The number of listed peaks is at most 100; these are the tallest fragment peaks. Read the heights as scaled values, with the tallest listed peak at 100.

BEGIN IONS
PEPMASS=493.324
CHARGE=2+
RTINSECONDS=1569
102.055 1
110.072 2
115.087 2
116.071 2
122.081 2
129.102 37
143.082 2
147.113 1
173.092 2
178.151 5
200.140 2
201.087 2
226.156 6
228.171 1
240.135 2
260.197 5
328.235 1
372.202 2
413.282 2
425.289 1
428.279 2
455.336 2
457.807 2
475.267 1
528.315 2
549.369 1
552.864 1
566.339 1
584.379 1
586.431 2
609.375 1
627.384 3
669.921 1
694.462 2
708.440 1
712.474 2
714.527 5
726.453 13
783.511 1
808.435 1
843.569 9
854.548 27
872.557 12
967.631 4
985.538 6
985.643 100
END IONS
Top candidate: AAEKKVVKI
Assignment confidence: 0.99
PTMs: none | Molecular formula: C45H84N12O12 | Intensity explained: 63% | Bond coverage: 8 of 8 | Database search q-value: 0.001 | Protein: SAP domain-containing ribonucleoprotein (SARNP, P82979) | Taxon: Homo sapiens | Stretches of unproven order: none
Ions assigned: 985.643 is prec, 854.548 is b8, 726.453 is b7, 843.569 is y7, 260.197 is y2, 714.527 is y6, 627.384 is b6, 115.087 is a2, 457.807 is y8 2+, 143.082 is b2, 455.336 is internal-KKVV, 413.282 is y7-H2O 2+, 586.431 is y5, 528.315 is b5, 609.375 is b6-H2O, 708.440 is b7-H2O, 102.055 is imm E

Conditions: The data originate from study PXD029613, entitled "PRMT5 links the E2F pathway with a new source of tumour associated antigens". Organism: Homo sapiens. Sample details: strain: HCT116; material: colon cancer cells. Protease: none. Instrument of acquisition: Orbitrap Fusion Lumos.